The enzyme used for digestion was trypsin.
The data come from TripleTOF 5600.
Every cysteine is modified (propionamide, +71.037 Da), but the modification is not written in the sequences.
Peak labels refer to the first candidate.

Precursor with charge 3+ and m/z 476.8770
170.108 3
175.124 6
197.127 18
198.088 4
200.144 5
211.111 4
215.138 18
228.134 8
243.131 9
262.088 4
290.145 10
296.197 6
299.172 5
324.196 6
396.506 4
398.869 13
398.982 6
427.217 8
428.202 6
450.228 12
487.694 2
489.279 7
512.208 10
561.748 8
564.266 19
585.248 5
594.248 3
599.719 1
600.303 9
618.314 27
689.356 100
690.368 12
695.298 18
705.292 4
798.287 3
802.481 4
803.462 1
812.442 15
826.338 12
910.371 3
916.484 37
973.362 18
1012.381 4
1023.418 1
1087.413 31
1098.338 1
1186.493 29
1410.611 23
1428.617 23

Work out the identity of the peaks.
290.145	y2
564.266	y4
695.298	y5
826.338	y6
973.362	y7
1087.413	y8
1186.493	y9
243.131	b2
1023.418	y8-CH4SO
324.196	b3-H2O
215.138	a2

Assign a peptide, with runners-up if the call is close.
EIVNM(ox)MMHHDR
Confidence: strong
Could also be: EIVNMM(ox)MHHDR - very weak
These differ only in where the modification sits.

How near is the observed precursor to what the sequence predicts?
The deviation from the calculated m/z of 476.8775 is -1.1 ppm.

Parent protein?
Alpha-1,4 glucan phosphorylase (A0A8C4DX29), residues 761 to 771 (not unique: other genes encoding it, 9).

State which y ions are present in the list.
y2, y4, y5, y6, y7, y8 and y9.

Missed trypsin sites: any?
None present.